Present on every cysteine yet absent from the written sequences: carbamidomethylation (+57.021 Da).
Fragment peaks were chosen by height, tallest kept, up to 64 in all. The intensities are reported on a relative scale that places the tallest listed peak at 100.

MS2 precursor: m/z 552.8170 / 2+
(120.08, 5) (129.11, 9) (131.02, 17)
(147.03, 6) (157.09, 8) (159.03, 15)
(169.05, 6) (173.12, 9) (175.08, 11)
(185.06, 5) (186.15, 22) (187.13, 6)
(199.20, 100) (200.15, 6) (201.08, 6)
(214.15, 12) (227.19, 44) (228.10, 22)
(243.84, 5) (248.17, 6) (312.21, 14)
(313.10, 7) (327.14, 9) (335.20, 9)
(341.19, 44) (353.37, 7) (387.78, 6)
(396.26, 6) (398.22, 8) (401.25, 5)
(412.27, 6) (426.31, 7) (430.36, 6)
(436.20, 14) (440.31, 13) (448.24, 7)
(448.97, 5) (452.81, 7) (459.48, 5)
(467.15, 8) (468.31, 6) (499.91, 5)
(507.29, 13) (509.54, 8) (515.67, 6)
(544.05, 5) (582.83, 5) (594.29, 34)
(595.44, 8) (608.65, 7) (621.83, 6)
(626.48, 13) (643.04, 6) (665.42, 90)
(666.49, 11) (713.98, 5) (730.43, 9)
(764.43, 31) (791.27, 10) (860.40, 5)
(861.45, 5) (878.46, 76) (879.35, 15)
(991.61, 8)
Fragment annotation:
147.03 y1+
248.17 y2+
335.20 y3+
436.20 y4+
507.29 y5+
594.29 y6+
665.42 y7+
764.43 y8+
878.46 y9+
991.61 y10+
227.19 b2+
341.19 b3+
440.31 b4+
129.11 y1-H2O+
860.40 y9-H2O+
199.20 a2+
412.27 a4+
595.44 y6+ 13C
666.49 y7+ 13C
879.35 y9+ 13C
Plausible peptides:
1. ILNVASATSTK, 99%
Modified residues: none; Monoisotopic mass: 1103.6186 Da; Mass error: +0.7 ppm; Share of listed intensity explained: 60%; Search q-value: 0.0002; Protein match: DNA topoisomerase 4 subunit B (parE, A0A7Y7US51); Residues: 469-479; Order taken from the database: none

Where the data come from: The study's record names Rhizobium sp. Leaf68 and Sphingomonas sp. Leaf257. Digested with trypsin. Spectra were acquired by HCD fragmentation; the instrument was Orbitrap Fusion. The fragment scans are low resolution (about ±0.5 m/z).